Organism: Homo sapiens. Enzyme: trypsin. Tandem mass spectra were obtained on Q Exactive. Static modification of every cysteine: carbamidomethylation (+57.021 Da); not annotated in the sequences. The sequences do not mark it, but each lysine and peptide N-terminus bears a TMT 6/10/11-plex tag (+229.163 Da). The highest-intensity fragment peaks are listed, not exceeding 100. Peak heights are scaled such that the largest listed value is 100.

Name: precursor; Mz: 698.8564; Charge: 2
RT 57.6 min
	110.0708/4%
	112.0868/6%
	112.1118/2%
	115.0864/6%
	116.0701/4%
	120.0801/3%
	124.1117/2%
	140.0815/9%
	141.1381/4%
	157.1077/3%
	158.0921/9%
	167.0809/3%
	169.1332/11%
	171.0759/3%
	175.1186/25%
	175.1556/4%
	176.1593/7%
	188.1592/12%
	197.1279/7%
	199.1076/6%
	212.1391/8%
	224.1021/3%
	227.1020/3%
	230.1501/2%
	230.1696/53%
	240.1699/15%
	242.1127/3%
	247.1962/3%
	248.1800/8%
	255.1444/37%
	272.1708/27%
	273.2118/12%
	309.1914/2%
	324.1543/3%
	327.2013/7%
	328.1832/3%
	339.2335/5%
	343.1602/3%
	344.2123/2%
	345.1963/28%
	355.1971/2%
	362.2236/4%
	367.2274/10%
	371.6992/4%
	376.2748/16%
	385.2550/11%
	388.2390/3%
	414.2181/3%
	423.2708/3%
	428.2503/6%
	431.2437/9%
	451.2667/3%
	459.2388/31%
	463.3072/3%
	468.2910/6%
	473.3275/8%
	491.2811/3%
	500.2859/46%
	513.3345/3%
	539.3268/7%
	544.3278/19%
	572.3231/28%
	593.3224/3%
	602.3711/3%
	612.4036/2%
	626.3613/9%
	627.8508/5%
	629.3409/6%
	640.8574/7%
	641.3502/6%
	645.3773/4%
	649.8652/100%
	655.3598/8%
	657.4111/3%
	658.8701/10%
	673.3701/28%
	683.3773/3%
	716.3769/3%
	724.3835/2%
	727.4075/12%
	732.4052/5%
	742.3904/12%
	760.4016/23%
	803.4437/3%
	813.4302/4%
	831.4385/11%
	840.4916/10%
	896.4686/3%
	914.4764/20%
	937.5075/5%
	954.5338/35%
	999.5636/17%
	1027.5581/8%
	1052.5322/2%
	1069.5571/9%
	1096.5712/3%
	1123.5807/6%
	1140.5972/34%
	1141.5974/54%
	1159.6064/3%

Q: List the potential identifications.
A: DNLTSAT[+79.9663]LPR
Confidence in the match: 99%

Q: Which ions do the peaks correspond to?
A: 112.0868 -> immonium R-NH3; 157.1077 -> y1-H2O; 158.0921 -> y1-NH3; 175.1186 -> y1; 230.1696 -> tag ion; 255.1444 -> y2-NH3; 272.1708 -> y2; 345.1963 -> b1; 385.2550 -> y3; 431.2437 -> a2; 459.2388 -> b2; 468.2910 -> y4-H3PO4; 539.3268 -> y5-H3PO4; 544.3278 -> a3; 572.3231 -> b3; 626.3613 -> y6-H3PO4; 645.3773 -> a4; 649.8652 -> prec-H3PO4²⁺; 655.3598 -> b4-H2O; 673.3701 -> b4; 727.4075 -> y7-H3PO4; 732.4052 -> a5; 742.3904 -> b5-H2O; 760.4016 -> b5; 803.4437 -> a6; 813.4302 -> b6-H2O; 831.4385 -> b6; 840.4916 -> y8-H3PO4; 914.4764 -> b7-H3PO4; 954.5338 -> y9-H3PO4; 1027.5581 -> b8-H3PO4

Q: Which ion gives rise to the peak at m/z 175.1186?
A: The ion at m/z 175.1186 is y1, corresponding to the last residue (R), charge 1+.